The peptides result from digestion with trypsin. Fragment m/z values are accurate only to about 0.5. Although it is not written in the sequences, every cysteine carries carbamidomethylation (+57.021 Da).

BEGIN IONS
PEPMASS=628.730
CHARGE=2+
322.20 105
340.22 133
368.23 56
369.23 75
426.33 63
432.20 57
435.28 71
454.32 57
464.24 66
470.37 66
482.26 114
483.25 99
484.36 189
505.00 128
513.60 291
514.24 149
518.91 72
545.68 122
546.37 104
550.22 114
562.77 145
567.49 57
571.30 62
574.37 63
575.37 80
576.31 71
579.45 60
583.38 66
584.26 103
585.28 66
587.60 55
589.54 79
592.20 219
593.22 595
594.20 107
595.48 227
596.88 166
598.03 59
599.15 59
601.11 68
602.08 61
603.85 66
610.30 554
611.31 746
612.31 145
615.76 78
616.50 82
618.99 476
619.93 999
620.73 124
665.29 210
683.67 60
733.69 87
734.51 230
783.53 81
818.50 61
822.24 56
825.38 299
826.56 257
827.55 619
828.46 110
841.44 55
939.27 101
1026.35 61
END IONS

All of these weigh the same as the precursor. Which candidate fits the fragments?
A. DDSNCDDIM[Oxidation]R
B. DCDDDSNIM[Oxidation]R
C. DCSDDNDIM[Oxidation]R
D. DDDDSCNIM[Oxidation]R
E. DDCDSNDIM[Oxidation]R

(A)

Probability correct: 99%
Marked peaks: 619.93 [p-H2O^2] | 825.38 [y6] | 592.20 [b5] | 665.29 [y5] | 550.22 [y4] | 322.20 [y2] | 939.27 [y7] | 435.28 [y3] | 470.37 [y7^2] | 571.30 [y9^2] | 1026.35 [y8] | 432.20 [b4] | 822.24 [b7]